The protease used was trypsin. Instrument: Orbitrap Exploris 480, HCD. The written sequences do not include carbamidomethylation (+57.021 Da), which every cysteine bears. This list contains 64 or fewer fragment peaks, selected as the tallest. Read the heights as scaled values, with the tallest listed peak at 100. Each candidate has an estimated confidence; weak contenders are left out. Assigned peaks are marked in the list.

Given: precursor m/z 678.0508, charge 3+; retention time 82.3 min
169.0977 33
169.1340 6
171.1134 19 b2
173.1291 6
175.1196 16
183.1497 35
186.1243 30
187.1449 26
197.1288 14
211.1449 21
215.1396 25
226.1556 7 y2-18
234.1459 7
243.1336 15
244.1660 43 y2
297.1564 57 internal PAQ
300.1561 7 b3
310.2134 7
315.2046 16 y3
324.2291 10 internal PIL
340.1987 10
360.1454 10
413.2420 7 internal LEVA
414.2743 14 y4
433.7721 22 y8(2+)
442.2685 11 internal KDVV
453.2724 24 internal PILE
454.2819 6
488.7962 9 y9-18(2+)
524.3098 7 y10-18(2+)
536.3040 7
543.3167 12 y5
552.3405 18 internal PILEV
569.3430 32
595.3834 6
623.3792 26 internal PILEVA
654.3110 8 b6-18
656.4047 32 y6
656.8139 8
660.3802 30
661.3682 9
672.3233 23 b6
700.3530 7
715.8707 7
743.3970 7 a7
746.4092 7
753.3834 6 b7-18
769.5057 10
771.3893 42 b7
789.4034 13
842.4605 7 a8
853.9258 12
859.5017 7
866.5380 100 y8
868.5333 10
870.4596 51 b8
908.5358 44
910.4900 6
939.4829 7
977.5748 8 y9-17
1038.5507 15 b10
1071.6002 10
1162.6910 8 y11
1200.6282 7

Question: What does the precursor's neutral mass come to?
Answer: Multiplying (m/z − 1.00728) by 3 gives a neutral mass of 2031.131 Da.

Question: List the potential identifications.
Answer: VAEEKDVVPAQPILEVAPK
How sure: 0.99

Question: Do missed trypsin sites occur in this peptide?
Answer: 1 missed: after K5.